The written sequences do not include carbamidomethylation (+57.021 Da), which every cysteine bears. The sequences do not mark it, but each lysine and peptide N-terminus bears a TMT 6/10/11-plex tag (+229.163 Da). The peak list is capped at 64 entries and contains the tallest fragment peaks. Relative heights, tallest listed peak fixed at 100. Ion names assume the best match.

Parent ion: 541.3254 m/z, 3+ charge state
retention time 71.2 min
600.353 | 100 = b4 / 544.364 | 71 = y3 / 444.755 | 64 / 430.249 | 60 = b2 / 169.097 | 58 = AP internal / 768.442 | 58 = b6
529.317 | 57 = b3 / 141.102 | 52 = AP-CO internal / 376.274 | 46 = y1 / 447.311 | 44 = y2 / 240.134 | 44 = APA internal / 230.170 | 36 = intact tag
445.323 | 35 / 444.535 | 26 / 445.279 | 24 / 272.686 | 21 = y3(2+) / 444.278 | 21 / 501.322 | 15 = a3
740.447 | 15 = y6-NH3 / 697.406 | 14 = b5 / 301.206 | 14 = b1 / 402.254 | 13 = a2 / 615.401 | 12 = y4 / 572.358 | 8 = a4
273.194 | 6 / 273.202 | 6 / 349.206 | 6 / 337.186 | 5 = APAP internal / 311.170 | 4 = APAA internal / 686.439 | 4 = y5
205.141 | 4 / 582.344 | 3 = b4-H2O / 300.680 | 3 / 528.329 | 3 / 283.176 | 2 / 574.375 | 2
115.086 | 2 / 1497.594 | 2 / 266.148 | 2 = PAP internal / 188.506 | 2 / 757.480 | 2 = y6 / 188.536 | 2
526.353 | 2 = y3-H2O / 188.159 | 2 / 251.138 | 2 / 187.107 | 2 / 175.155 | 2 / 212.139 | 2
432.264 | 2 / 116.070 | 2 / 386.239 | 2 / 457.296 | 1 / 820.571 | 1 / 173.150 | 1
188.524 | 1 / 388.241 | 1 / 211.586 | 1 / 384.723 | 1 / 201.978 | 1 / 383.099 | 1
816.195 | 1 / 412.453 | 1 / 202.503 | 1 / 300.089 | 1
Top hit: AEVAPAPAAAPAK [0.99]
Mods: only the fixed ones; Monoisotopic mass: 1620.9605 Da; Intensity explained: 76%; Order taken from the database: none

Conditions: organism=Sparus aurata. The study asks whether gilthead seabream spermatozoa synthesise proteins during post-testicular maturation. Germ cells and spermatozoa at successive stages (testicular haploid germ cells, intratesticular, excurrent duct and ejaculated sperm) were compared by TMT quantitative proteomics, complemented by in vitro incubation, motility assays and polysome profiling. Protease used: trypsin. Frag. method: HCD.